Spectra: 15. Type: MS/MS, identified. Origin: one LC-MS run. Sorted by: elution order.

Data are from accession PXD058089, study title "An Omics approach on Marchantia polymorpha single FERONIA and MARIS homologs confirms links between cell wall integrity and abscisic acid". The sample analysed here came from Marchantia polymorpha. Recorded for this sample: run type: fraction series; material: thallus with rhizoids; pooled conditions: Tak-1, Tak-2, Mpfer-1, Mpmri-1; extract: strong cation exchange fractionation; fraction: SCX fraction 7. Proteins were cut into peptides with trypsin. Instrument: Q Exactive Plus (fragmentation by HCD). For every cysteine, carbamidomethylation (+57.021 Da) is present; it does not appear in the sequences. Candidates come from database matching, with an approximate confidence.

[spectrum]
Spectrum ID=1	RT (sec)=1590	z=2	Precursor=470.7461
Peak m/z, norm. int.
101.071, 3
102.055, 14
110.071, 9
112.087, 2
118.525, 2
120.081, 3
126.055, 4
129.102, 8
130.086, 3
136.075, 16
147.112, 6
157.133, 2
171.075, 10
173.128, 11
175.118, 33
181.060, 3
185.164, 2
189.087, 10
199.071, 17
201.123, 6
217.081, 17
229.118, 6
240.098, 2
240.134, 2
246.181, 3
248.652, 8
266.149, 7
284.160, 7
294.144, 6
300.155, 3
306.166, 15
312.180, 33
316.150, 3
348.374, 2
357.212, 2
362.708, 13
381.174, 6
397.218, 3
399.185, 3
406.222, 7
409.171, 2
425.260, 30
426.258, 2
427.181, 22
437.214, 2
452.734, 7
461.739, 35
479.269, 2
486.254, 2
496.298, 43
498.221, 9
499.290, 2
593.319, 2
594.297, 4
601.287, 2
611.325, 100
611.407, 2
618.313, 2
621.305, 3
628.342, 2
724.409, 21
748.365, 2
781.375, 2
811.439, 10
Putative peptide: ESIDAIHR, probability 99%
Formula: C39H65N13O14; Precursor mass error: +0.3 ppm; Bond coverage: 7 of 7; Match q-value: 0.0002
Fragment matches: 175.12 (y1), 312.18 (y2), 425.26 (y3), 496.30 (y4), 248.65 (y4^2), 611.33 (y5), 306.17 (y5^2), 724.41 (y6), 362.71 (y6^2), 811.44 (y7), 406.22 (y7^2), 217.08 (b2), 479.27 (y4-17), 593.32 (y5-18), 594.30 (y5-17), 397.22 (y7-18^2), 199.07 (b2-18), 427.18 (b4-18), 498.22 (b5-18), 748.37 (b7-18), 102.06 (a1), 189.09 (a2), 461.74 (p-18^2), 173.13 (internal SI-28), 201.12 (internal SI), 229.12 (internal ID), 300.16 (internal IDA), 316.15 (internal SID), 437.21 (internal DAIH), 110.07 (Imm-H), 112.09 (Imm-R-17)

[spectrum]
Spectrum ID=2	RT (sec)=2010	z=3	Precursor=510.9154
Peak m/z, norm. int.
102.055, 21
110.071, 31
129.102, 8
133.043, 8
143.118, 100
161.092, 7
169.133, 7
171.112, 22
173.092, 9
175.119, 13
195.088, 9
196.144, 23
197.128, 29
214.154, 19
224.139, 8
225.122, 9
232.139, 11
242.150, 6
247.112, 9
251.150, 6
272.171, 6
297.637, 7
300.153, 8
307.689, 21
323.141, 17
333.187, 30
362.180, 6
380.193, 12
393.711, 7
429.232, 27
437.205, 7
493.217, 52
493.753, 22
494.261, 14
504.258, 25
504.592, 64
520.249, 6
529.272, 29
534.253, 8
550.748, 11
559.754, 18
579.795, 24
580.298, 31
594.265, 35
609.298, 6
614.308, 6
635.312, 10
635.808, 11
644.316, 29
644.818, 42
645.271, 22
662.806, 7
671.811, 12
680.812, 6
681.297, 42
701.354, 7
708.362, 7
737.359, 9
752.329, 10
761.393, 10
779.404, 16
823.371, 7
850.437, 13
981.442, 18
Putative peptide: GIEIHGTAASTCTGR, probability 99%
Formula: C61H103N21O23S; Precursor mass error: -0.8 ppm; Bond coverage: 13 of 14; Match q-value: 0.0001; Protein's organism: Marchantia polymorpha
Fragment matches: 175.12 (y1), 232.14 (y2), 333.19 (y3), 493.22 (y4), 247.11 (y4^2), 594.27 (y5), 297.64 (y5^2), 681.30 (y6), 752.33 (y7), 823.37 (y8), 981.44 (y10), 559.75 (y11^2), 680.81 (y13^2), 737.36 (y14^2), 171.11 (b2), 300.15 (b3), 708.36 (b7), 779.40 (b8), 850.44 (b9), 550.75 (y11-18^2), 671.81 (y13-18^2), 761.39 (b8-18), 143.12 (a2), 173.09 (internal TA), 195.09 (internal HG), 251.15 (internal IH), 362.18 (internal EIH-18), 380.19 (internal EIH), 102.06 (Imm-E), 110.07 (Imm-H), 133.04 (Imm-C(cam))

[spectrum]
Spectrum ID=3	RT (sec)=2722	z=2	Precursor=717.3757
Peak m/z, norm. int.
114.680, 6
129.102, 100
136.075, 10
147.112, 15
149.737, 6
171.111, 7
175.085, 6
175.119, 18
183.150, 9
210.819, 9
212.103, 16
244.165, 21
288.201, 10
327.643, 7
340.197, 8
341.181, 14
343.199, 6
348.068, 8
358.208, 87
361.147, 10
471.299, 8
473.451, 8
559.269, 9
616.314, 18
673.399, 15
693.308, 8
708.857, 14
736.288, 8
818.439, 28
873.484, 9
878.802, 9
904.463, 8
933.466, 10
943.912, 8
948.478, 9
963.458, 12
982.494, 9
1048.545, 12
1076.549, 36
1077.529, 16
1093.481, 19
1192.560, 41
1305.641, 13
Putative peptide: KIVCDPSYLPNK, probability 99%
Formula: C64H104N16O19S; Precursor mass error: -1.1 ppm; Bond coverage: 8 of 11; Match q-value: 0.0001; Protein's organism: Marchantia polymorpha
Fragment matches: 147.11 (y1), 358.21 (y3), 471.30 (y4), 818.44 (y7), 933.47 (y8), 1093.48 (y9), 1192.56 (y10), 1305.64 (y11), 616.31 (b5), 963.46 (b8), 1076.55 (b9), 129.10 (y1-18), 340.20 (y3-18), 341.18 (y3-17), 1048.55 (a9), 708.86 (p-17^2), 212.10 (internal PN), 136.08 (Imm-Y)

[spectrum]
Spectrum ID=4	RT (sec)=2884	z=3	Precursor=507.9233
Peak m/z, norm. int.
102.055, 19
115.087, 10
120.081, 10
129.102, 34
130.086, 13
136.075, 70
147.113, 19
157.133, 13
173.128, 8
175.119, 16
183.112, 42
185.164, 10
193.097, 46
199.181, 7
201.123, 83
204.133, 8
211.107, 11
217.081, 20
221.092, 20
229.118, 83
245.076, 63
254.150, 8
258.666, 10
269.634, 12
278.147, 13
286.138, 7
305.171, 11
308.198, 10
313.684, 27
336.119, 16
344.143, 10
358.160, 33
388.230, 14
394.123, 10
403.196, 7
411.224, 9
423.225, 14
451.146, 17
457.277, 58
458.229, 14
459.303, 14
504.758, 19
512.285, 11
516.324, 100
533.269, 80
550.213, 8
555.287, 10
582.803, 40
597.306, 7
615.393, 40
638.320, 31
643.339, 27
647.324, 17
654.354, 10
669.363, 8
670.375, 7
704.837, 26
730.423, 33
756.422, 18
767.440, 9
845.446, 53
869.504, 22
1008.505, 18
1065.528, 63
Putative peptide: LDEVGYDDVGGVRK, probability 99%
Formula: C65H104N18O24; Precursor mass error: +0.6 ppm; Bond coverage: 11 of 13; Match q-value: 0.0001
Fragment matches: 147.11 (y1), 459.30 (y4), 516.32 (y5), 258.67 (y5^2), 615.39 (y6), 308.20 (y6^2), 730.42 (y7), 845.45 (y8), 423.23 (y8^2), 1008.51 (y9), 504.76 (y9^2), 1065.53 (y10), 533.27 (y10^2), 582.80 (y11^2), 647.32 (y12^2), 704.84 (y13^2), 229.12 (b2), 358.16 (b3), 129.10 (y1-18), 130.09 (y1-17), 638.32 (y12-18^2), 211.11 (b2-18), 201.12 (a2), 193.10 (internal GY-28), 217.08 (internal DE-28), 221.09 (internal GY), 245.08 (internal DE), 286.14 (internal EVG), 336.12 (internal GYD), 344.14 (internal DEV), 394.12 (internal YDD), 451.15 (internal GYDD), 102.06 (Imm-E), 136.08 (Imm-Y)

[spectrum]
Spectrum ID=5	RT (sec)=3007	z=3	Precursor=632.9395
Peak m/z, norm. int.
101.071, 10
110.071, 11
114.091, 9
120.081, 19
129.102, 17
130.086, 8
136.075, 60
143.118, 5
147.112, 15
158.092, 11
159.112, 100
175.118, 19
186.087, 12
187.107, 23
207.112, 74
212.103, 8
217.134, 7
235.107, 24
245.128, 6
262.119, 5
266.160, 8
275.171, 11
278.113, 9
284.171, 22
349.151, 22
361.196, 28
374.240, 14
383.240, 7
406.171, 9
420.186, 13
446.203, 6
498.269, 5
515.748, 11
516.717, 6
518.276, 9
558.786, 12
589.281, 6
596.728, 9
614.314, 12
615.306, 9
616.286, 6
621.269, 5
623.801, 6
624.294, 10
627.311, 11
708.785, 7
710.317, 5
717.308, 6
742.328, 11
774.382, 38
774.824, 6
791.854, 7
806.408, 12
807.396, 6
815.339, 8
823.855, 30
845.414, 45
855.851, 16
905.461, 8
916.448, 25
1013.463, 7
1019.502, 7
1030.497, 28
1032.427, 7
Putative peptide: SVYNQLCHDDM(ox)PM(ox)VR, probability 90%
Formula: C77H121N23O27S3; Precursor mass error: +0.1 ppm; Bond coverage: 6 of 14; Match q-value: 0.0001
Fragment matches: 175.12 (y1), 518.28 (y4), 1032.43 (y8), 516.72 (y8^2), 596.73 (y9^2), 717.31 (y11^2), 855.85 (y13^2), 187.11 (b2), 158.09 (y1-17), 708.79 (y11-17^2), 823.86 (y13-64^2), 446.20 (b4-18), 159.11 (a2), 406.17 (internal YNQ), 101.07 (Imm-Q), 110.07 (Imm-H), 136.08 (Imm-Y)

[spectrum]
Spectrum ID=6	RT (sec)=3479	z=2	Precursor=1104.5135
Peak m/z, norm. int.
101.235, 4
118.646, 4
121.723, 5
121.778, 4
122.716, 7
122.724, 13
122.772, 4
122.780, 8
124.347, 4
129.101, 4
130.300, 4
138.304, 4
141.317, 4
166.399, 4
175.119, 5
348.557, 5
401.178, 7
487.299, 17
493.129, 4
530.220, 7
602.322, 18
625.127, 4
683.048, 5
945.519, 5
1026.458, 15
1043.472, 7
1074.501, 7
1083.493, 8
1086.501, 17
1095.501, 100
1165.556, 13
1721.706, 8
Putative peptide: REDEERLDEVGYDDVGGVR, probability 90%
Formula: C90H142N28O37; Precursor mass error: +1.5 ppm; Bond coverage: 7 of 18; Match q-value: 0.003
Fragment matches: 175.12 (y1), 487.30 (y5), 602.32 (y6), 1165.56 (y11), 1026.46 (y18^2), 401.18 (b3), 530.22 (b4), 1043.47 (b8), 1721.71 (b14), 1095.50 (p-18^2)

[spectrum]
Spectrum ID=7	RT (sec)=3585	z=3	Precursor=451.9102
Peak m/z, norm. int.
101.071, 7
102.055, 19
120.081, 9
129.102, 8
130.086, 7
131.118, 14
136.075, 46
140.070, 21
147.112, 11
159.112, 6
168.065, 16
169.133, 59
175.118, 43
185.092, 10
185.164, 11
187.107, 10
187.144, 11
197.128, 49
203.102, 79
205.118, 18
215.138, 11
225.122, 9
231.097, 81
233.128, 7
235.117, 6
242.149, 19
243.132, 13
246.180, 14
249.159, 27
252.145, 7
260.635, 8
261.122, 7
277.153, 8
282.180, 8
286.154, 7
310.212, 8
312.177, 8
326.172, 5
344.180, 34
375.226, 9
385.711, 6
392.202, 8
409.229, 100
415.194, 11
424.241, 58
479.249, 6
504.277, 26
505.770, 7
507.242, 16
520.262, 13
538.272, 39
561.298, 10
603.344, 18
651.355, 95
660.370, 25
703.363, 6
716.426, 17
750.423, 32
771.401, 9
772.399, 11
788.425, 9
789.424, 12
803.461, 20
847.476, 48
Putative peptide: TELYPVIEPHR, probability 99%
Formula: C62H96N16O18; Precursor mass error: -0.1 ppm; Bond coverage: 9 of 10; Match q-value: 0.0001
Fragment matches: 175.12 (y1), 312.18 (y2), 409.23 (y3), 205.12 (y3^2), 538.27 (y4), 651.36 (y5), 750.42 (y6), 847.48 (y7), 424.24 (y7^2), 505.77 (y8^2), 231.10 (b2), 344.18 (b3), 507.24 (b4), 703.36 (b6), 392.20 (y3-17), 520.26 (y4-18), 260.64 (y4-18^2), 326.17 (b3-18), 203.10 (a2), 479.25 (a4), 169.13 (internal PV-28), 197.13 (internal PV), 215.14 (internal EL-28), 225.12 (internal EL-18), 233.13 (internal YP-28), 235.12 (internal PH), 243.13 (internal EL), 249.16 (internal LY-28), 261.12 (internal YP), 277.15 (internal LY), 310.21 (internal PVI), 102.06 (Imm-E), 136.08 (Imm-Y)

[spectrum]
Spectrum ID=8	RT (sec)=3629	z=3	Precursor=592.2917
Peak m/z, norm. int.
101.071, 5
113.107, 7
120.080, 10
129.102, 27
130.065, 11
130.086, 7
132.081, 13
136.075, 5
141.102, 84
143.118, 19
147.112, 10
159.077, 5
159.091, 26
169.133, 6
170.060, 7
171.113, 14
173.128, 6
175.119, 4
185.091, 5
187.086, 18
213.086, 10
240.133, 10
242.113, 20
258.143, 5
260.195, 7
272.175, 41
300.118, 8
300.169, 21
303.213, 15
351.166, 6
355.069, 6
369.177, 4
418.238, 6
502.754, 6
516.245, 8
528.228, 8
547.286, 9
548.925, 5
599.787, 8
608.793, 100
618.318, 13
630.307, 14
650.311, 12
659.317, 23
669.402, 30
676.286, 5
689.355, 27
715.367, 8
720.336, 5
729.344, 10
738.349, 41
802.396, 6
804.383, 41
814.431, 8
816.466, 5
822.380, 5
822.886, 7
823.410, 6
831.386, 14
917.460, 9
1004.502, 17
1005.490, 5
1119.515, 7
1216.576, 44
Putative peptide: IWGTTPDSIDAAEDRK, probability 99%
Formula: C76H119N21O28; Precursor mass error: -0.0 ppm; Bond coverage: 14 of 15; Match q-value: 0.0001
Fragment matches: 147.11 (y1), 303.21 (y2), 418.24 (y3), 547.29 (y4), 618.32 (y5), 689.36 (y6), 804.38 (y7), 917.46 (y8), 1004.50 (y9), 502.75 (y9^2), 1119.52 (y10), 1216.58 (y11), 608.79 (y11^2), 659.32 (y12^2), 738.35 (y14^2), 831.39 (y15^2), 300.17 (b2), 129.10 (y1-18), 130.09 (y1-17), 599.79 (y11-18^2), 650.31 (y12-18^2), 729.34 (y14-18^2), 822.38 (y15-18^2), 272.18 (a2), 159.08 (internal GT), 185.09 (internal PD-28), 213.09 (internal PD), 300.12 (internal PDS), 528.23 (internal PDSID), 159.09 (Imm-W), 822.89 (y15-18^2+i)

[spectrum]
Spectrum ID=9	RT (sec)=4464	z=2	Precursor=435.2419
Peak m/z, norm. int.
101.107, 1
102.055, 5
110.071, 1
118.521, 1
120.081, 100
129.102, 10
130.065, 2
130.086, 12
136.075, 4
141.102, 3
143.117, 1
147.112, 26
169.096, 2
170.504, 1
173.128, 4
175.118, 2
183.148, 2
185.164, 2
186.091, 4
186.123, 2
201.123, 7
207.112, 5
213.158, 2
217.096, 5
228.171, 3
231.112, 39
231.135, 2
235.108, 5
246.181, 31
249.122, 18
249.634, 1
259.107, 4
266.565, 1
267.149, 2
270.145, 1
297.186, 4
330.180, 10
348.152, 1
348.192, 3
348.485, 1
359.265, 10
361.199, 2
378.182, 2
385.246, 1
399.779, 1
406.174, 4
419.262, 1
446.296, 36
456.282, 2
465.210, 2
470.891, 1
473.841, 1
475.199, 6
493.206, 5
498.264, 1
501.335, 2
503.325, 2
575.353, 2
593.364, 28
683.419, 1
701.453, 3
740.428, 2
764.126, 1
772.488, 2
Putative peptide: EFFSIVK, probability 99%
Formula: C43H64N8O11; Precursor mass error: -0.2 ppm; Bond coverage: 6 of 6; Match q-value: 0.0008; Protein's organism: Marchantia polymorpha
Fragment matches: 147.11 (y1), 246.18 (y2), 359.27 (y3), 446.30 (y4), 593.36 (y5), 297.19 (y5^2), 740.43 (y6), 129.10 (y1-18), 130.09 (y1-17), 228.17 (y2-18), 575.35 (y5-18), 259.11 (b2-18), 406.17 (b3-18), 493.21 (b4-18), 102.06 (a1), 249.12 (a2), 173.13 (internal SI-28), 185.16 (internal IV-28), 201.12 (internal SI), 207.11 (internal FS-28), 213.16 (internal IV), 217.10 (internal FS-18), 235.11 (internal FS), 330.18 (internal FSI-18), 348.19 (internal FSI), 101.11 (Imm-K), 120.08 (Imm-F)

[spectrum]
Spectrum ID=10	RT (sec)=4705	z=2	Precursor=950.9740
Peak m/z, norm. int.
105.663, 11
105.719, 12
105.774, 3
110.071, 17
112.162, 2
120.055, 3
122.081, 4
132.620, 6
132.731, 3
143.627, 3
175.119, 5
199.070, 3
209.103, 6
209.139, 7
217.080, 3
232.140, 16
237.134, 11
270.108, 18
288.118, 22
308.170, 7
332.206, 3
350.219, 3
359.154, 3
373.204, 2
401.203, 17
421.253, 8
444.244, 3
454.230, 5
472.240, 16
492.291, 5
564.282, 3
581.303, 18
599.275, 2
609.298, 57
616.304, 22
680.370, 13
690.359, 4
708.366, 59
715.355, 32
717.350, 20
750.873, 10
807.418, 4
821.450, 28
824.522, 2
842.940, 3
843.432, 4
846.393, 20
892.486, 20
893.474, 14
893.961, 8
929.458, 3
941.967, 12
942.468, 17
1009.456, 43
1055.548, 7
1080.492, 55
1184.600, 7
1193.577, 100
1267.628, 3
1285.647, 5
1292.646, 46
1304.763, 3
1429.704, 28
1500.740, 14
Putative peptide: DTALAHVLAYETPSAEGR, probability 99%
Formula: C82H129N23O29; Precursor mass error: +0.4 ppm; Bond coverage: 13 of 17; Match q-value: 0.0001; Protein's organism: Marchantia polymorpha
Fragment matches: 175.12 (y1), 232.14 (y2), 616.30 (y6), 717.35 (y7), 846.39 (y8), 1009.46 (y9), 1080.49 (y10), 1193.58 (y11), 1292.65 (y12), 1429.70 (y13), 715.36 (y13^2), 1500.74 (y14), 750.87 (y14^2), 807.42 (y15^2), 842.94 (y16^2), 217.08 (b2), 288.12 (b3), 401.20 (b4), 472.24 (b5), 609.30 (b6), 708.37 (b7), 821.45 (b8), 892.49 (b9), 1055.55 (b10), 1184.60 (b11), 1285.65 (b12), 599.28 (y6-17), 199.07 (b2-18), 270.11 (b3-18), 454.23 (b5-18), 690.36 (b7-18), 1267.63 (b12-18), 373.20 (a4), 444.24 (a5), 581.30 (a6), 680.37 (a7), 941.97 (p-18^2), 209.10 (internal AH), 209.14 (internal HV-28), 237.13 (internal HV), 308.17 (internal AHV), 350.22 (internal HVL), 421.25 (internal LAHV), 110.07 (Imm-H), 942.47 (p-18^2+i)

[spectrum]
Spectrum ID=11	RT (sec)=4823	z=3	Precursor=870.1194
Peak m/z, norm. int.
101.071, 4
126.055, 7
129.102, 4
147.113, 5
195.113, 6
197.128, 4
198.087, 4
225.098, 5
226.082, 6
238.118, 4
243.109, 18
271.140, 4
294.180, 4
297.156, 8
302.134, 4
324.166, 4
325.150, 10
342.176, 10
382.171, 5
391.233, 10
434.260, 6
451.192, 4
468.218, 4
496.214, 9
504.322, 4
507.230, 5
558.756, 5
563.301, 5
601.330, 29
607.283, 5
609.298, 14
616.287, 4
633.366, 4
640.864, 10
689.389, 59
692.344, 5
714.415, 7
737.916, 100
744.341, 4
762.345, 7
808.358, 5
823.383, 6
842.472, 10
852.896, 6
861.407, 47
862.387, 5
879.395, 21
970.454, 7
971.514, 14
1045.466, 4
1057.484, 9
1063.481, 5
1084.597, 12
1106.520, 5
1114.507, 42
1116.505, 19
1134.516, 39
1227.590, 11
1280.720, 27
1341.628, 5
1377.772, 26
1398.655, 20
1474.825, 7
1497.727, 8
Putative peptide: SDVAPHNSAPSAPPPVIEQLPELSR, probability 99%
Formula: C114H182N32O38; Precursor mass error: +2.7 ppm; Bond coverage: 13 of 24; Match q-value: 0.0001
Fragment matches: 601.33 (y5), 714.42 (y6), 842.47 (y7), 971.51 (y8), 1084.60 (y9), 1280.72 (y11), 640.86 (y11^2), 1377.77 (y12), 689.39 (y12^2), 1474.83 (y13), 737.92 (y13^2), 302.13 (b3), 607.28 (b6), 808.36 (b8), 879.40 (b9), 1063.48 (b11), 1134.52 (b12), 616.29 (b13^2), 1045.47 (b11-18), 1116.51 (b12-18), 558.76 (b12-18^2), 1106.52 (a12), 195.11 (internal PP), 197.13 (internal PV), 294.18 (internal PPV), 391.23 (internal PPPV), 507.23 (internal PHNSA), 101.07 (Imm-Q)

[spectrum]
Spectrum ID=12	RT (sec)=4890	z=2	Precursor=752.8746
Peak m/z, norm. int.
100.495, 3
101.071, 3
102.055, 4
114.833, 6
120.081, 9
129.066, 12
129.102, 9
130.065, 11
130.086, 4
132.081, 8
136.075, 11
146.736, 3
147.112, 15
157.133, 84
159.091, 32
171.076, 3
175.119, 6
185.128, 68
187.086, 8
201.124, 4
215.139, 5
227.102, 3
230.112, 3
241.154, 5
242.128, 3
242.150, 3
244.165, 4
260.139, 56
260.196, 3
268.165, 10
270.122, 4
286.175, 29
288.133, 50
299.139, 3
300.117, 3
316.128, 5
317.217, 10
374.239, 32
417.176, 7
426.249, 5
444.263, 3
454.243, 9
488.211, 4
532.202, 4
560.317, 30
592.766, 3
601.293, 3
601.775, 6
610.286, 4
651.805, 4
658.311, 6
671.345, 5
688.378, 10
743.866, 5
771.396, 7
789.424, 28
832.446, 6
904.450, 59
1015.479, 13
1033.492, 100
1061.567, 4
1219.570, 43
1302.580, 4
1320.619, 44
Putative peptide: AITWEDTQWGGLK, probability 99%
Formula: C69H101N17O21; Precursor mass error: -0.8 ppm; Bond coverage: 11 of 12; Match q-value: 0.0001; Protein's organism: Marchantia polymorpha
Fragment matches: 147.11 (y1), 260.20 (y2), 317.22 (y3), 374.24 (y4), 560.32 (y5), 688.38 (y6), 789.42 (y7), 904.45 (y8), 1033.49 (y9), 1219.57 (y10), 610.29 (y10^2), 1320.62 (y11), 185.13 (b2), 286.18 (b3), 601.29 (b5), 129.10 (y1-18), 130.09 (y1-17), 671.35 (y6-17), 1015.48 (y9-18), 601.78 (y10-17^2), 651.81 (y11-18^2), 268.17 (b3-18), 454.24 (b4-18), 157.13 (a2), 743.87 (p-18^2), 215.14 (internal IT), 230.11 (internal TQ), 260.14 (internal TW-28), 270.12 (internal TW-18), 288.13 (internal TW), 316.13 (internal WE), 417.18 (internal TWE), 532.20 (internal TWED), 101.07 (Imm-Q), 102.06 (Imm-E), 159.09 (Imm-W)

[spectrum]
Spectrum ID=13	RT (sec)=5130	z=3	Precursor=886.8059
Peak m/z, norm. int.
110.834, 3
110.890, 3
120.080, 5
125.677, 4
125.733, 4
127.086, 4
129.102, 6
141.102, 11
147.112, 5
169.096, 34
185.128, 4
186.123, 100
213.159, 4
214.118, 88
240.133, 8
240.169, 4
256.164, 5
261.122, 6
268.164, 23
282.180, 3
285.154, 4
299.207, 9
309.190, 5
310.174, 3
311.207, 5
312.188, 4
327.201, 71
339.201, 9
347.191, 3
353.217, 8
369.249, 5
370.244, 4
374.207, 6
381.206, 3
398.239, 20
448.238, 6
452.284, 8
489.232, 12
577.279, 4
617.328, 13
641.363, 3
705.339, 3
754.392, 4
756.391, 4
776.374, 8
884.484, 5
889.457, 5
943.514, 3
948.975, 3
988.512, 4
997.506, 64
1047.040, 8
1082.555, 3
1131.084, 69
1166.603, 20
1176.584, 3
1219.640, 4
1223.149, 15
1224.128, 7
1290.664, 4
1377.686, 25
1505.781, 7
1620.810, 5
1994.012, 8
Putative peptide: NVLAPAVPYLDKPEYVIAQETAEK, probability 99%
Formula: C122H192N28O38; Precursor mass error: +0.2 ppm; Bond coverage: 17 of 23; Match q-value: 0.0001
Fragment matches: 147.11 (y1), 347.19 (y3), 448.24 (y4), 577.28 (y5), 705.34 (y6), 776.37 (y7), 889.46 (y8), 1377.69 (y12), 1505.78 (y13), 1620.81 (y14), 948.98 (y16^2), 1994.01 (y17), 997.51 (y17^2), 1047.04 (y18^2), 1082.56 (y19^2), 1131.08 (y20^2), 1166.60 (y21^2), 1223.15 (y22^2), 214.12 (b2), 327.20 (b3), 398.24 (b4), 641.36 (b12^2), 129.10 (y1-18), 309.19 (b3-18), 310.17 (b3-17), 186.12 (a2), 299.21 (a3), 370.24 (a4), 141.10 (internal AP-28), 169.10 (internal AP), 185.13 (internal LA), 213.16 (internal VL), 240.13 (internal APA), 261.12 (internal PY), 268.16 (internal PAV), 282.18 (internal LAP), 339.20 (internal APAV), 353.22 (internal LAPA), 374.21 (internal PYL), 489.23 (internal PYLD), 617.33 (internal PYLDK)

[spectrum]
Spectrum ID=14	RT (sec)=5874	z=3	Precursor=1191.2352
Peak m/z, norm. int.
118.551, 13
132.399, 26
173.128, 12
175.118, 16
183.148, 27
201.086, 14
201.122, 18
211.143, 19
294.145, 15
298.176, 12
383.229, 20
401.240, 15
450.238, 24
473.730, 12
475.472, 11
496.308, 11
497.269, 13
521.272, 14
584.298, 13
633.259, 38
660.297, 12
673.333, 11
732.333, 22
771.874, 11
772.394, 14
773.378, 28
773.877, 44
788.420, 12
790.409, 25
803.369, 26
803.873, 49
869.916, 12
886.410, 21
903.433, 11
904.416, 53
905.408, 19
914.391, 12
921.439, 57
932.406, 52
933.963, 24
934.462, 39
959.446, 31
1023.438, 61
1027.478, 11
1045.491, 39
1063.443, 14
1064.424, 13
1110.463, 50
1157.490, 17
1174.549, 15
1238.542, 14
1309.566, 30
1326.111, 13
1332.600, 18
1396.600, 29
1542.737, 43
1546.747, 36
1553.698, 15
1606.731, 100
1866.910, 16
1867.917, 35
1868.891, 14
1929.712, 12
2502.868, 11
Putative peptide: VTANYGALMPSWFDVAELPISAQSPEM(ox)EAGVM(ox)K, probability 90%
Formula: C158H243N37O51S3; Precursor mass error: +3.3 ppm; Bond coverage: 13 of 32; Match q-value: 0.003; Protein's organism: Marchantia polymorpha
Fragment matches: 294.15 (y2), 450.24 (y4), 521.27 (y5), 1023.44 (y9), 1110.46 (y10), 1238.54 (y11), 1309.57 (y12), 1396.60 (y13), 1606.73 (y15), 803.87 (y15^2), 1326.11 (y24^2), 201.12 (b2), 790.41 (b8), 921.44 (b9), 1553.70 (b14), 959.45 (y9-64), 1332.60 (y13-64), 1542.74 (y15-64), 771.87 (y15-64^2), 660.30 (b7-17), 772.39 (b8-18), 773.38 (b8-17), 903.43 (b9-18), 904.42 (b9-17), 173.13 (a2), 183.15 (internal LP-28), 201.09 (internal AE), 211.14 (internal LP), 298.18 (internal PIS), 497.27 (internal PISAQ), 584.30 (internal PISAQS), 633.26 (internal PSWFD), 732.33 (internal PSWFDV)

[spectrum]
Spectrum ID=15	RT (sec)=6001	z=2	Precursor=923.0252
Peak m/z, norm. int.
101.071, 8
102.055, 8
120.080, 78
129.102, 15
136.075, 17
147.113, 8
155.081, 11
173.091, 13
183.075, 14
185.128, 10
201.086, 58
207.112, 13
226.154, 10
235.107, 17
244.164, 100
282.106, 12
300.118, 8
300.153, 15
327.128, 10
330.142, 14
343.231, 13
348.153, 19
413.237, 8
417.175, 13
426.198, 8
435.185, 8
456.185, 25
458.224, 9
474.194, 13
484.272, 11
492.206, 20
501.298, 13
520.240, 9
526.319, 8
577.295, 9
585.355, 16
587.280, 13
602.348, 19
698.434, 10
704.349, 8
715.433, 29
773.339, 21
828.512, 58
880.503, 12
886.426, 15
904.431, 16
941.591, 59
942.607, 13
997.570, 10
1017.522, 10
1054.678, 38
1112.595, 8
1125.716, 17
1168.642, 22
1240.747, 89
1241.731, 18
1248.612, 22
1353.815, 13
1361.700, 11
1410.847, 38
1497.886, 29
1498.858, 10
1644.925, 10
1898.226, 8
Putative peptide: EAFSGIDALIILTSAVPK, probability 99%
Formula: C85H141N19O26; Precursor mass error: +3.4 ppm; Bond coverage: 15 of 17; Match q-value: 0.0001; Protein's organism: Marchantia polymorpha
Fragment matches: 147.11 (y1), 244.16 (y2), 343.23 (y3), 501.30 (y5), 602.35 (y6), 715.43 (y7), 828.51 (y8), 941.59 (y9), 1054.68 (y10), 1125.72 (y11), 1240.75 (y12), 1353.82 (y13), 1410.85 (y14), 1497.89 (y15), 1644.93 (y16), 201.09 (b2), 348.15 (b3), 435.19 (b4), 492.21 (b5), 904.43 (b9), 1017.52 (b10), 129.10 (y1-18), 226.15 (y2-18), 484.27 (y5-17), 183.08 (b2-18), 330.14 (b3-18), 417.18 (b4-18), 474.19 (b5-18), 587.28 (b6-18), 773.34 (b8-18), 886.43 (b9-18), 1112.60 (b11-18), 102.06 (a1), 173.09 (a2), 185.13 (internal AL), 207.11 (internal FS-28), 235.11 (internal FS), 300.15 (internal IDA), 413.24 (internal IDAL), 120.08 (Imm-F)